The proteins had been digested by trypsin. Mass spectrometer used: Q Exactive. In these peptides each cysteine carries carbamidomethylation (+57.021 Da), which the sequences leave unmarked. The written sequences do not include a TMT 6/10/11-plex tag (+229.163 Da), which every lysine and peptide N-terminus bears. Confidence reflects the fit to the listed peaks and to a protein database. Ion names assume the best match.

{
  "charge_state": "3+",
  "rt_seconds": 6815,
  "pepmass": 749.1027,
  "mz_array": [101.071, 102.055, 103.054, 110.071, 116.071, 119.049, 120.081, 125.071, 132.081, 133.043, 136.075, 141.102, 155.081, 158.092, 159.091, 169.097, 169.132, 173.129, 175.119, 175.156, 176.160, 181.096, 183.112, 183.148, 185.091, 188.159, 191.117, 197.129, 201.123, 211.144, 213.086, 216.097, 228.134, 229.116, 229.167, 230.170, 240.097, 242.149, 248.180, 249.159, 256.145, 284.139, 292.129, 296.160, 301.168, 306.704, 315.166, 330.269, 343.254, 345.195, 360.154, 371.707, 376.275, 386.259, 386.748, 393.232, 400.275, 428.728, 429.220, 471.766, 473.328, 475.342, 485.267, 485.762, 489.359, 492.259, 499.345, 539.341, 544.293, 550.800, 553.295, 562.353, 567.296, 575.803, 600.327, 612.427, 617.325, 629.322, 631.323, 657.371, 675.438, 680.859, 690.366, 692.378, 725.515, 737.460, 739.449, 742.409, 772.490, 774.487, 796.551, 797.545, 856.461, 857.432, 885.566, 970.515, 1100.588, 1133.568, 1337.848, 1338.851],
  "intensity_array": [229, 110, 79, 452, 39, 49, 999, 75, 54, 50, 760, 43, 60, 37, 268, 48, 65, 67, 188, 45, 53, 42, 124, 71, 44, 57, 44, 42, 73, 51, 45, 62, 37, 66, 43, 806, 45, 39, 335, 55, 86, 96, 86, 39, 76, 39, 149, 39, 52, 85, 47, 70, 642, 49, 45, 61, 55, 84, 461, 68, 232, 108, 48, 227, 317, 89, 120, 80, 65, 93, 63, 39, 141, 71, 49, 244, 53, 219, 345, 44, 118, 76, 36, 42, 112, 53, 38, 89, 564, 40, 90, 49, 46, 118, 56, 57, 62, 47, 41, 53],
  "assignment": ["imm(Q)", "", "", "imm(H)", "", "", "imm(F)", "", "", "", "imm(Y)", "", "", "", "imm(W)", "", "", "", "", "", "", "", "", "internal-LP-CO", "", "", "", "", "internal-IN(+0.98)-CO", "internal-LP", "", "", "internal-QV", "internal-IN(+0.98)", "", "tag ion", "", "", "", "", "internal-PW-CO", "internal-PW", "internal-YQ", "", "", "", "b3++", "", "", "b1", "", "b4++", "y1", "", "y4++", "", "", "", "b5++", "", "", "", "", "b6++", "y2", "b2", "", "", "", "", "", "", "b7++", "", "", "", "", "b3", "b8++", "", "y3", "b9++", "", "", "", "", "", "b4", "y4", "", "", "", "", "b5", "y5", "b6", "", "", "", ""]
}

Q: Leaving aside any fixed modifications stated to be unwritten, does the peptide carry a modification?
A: Yes. Mods: deamidation on N5.

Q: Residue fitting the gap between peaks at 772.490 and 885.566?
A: Spacing 113.076 -> leucine or isoleucine (L/I), residue mass 113.084.

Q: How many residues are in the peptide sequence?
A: 14 amino acid residues.

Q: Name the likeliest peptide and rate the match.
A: DFHIN(+0.98)LYQVLPWLK 0.90

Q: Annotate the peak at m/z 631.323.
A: Ion b8++ is the peak at m/z 631.323: the first 8 residues (DFHINLYQ), charge 2+.

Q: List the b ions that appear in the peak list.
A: b1, b2, b3, b4, b5, b6, b7, b8 and b9.

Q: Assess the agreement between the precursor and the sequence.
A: Expected m/z 749.0977; deviation +6.7 ppm.